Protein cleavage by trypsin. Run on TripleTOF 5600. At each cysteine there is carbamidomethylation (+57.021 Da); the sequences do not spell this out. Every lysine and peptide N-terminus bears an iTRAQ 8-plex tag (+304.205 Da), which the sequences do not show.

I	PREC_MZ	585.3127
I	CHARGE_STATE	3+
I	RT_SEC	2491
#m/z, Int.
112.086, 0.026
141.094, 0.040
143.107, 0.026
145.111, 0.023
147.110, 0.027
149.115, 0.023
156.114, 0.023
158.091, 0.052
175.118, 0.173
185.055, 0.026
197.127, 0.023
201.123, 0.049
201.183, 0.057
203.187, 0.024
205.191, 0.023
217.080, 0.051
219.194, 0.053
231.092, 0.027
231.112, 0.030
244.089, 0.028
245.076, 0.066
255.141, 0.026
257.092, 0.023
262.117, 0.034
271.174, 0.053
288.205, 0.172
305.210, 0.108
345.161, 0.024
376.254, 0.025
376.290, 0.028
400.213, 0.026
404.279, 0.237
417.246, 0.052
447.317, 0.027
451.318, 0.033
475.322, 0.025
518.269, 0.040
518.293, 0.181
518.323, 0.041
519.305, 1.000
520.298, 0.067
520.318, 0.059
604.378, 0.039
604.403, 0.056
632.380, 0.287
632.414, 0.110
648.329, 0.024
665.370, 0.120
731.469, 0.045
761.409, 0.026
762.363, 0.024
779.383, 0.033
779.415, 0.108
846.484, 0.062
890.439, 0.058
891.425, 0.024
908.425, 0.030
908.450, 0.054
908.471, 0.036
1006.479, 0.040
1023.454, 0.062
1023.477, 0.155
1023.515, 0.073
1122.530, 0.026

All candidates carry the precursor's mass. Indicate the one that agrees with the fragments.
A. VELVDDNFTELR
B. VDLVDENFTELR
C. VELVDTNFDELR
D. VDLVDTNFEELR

B

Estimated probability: 99%
Peak assignments: 112.086 imm R-NH3, 158.091 y1-NH3, 175.118 y1, 217.080 DE-CO internal, 245.076 DE internal, 262.117 NF internal, 271.174 y2-NH3, 288.205 y2, 376.290 a1, 400.213 y3-NH3, 404.279 b1, 417.246 y3, 518.293 y4, 519.305 b2, 604.403 a3, 632.380 b3, 648.329 y5-NH3, 665.370 y5, 731.469 b4, 779.415 y6, 846.484 b5, 890.439 y7-H2O, 891.425 y7-NH3, 908.450 y7, 1023.477 y8, 1122.530 y9